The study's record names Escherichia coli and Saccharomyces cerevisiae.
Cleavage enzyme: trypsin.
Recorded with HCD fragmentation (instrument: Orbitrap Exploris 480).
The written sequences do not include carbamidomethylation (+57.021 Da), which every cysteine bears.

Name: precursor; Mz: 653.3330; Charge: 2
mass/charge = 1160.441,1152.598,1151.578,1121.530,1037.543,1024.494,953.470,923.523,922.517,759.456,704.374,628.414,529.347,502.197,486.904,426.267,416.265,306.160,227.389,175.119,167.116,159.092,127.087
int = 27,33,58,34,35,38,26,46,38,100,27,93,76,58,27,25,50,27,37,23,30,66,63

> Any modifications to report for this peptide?
None to report.

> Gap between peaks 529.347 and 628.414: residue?
A difference of 99.067 is observed; it matches valine (V), residue mass 99.068.

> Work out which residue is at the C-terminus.
Arginine (R).

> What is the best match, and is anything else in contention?
GPNDYMVIGLAR
Probability: 99%

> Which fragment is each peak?
mz,ion
127.087,a2
175.119,y1
416.265,y4
529.347,y5
628.414,y6
759.456,y7
922.517,y8
1037.543,y9
1151.578,y10

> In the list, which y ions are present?
y1, y4, y5, y6, y7, y8, y9 and y10.

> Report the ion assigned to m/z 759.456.
At m/z 759.456: y7, corresponding to the last 7 residues (MVIGLAR), charge 1+.